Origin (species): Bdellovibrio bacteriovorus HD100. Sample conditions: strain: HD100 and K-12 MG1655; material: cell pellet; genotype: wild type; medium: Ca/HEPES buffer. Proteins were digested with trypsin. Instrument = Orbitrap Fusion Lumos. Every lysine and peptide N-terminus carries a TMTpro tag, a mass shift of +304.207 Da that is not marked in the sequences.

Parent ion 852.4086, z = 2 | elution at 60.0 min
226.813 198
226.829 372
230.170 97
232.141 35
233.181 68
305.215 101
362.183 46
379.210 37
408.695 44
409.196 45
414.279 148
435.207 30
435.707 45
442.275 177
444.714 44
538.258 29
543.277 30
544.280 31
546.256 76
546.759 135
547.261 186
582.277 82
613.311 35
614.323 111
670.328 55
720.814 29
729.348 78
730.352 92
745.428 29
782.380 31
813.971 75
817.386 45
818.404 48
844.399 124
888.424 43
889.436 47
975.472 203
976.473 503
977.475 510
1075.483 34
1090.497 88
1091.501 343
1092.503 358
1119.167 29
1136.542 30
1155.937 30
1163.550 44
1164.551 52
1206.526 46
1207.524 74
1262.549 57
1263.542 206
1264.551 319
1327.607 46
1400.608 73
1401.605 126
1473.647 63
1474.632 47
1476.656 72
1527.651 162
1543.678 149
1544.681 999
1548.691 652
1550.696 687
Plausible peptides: {"HGDDSAFGAYFGR": "almost certain"}
Monoisotopic mass: 1702.8024 Da | Backbone bonds with an ion: 9 of 12 | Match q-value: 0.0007
Interpreted peaks: 1092.50 is b8 13C, 1091.50 is b8, 975.47 is y9, 442.28 is b1, 414.28 is a1, 614.32 is b3, 305.22 is cleaved tag, 1090.50 is y10, 729.35 is b4, 546.26 is b8^2, 1262.55 is y12, 670.33 is y6, 362.18 is y3-NH3, 817.39 is y7, 409.20 is y7^2, 444.71 is y8^2, 888.42 is y8, 379.21 is y3, 232.14 is y2, 613.31 is y5, 435.21 is b6-H2O^2